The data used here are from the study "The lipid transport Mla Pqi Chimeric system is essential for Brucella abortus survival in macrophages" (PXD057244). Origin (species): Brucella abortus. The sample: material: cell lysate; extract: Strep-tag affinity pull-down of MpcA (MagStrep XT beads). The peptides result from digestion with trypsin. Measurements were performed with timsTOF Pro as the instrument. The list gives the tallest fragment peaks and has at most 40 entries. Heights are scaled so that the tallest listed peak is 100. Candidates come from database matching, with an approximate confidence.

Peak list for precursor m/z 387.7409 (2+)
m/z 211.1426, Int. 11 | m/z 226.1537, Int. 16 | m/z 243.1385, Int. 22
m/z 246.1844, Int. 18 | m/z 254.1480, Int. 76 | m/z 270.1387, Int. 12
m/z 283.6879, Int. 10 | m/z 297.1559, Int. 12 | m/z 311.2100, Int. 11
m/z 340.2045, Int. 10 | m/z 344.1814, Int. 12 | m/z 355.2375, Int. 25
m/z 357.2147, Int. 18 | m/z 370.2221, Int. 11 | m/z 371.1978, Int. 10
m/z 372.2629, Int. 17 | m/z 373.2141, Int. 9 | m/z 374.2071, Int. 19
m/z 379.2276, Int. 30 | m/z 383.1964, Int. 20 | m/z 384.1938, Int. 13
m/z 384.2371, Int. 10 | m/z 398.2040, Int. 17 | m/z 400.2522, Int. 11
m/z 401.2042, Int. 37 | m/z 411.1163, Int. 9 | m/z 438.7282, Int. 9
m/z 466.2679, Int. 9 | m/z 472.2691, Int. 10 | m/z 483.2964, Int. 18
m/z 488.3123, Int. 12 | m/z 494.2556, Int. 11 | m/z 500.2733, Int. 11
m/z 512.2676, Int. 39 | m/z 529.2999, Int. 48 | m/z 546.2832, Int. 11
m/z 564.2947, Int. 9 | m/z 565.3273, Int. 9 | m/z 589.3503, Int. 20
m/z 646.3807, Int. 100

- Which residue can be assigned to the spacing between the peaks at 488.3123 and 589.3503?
  They sit 101.0380 apart, and that matches threonine (T) (residue mass 101.0477).

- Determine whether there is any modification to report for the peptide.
  The answer is no.

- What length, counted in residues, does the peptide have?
  7 residues.

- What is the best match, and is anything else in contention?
  KGTIEVK
ID confidence: almost certain

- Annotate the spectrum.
  * 246.18 = y2
* 488.31 = y4
* 589.35 = y5
* 646.38 = y6
* 400.25 = b4
* 529.30 = b5
* 357.21 = y3-H2O
* 512.27 = b5-NH3
* 372.26 = a4
* 379.23 = precursor-NH3++
* 344.18 = int TIE
* 401.20 = int GTIE

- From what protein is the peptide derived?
  Elongation factor G (fusA, Q57CQ5), residues 251 to 257.

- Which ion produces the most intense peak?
  Peak m/z 646.3807 -> y6: the last 6 residues (GTIEVK), charge 1+.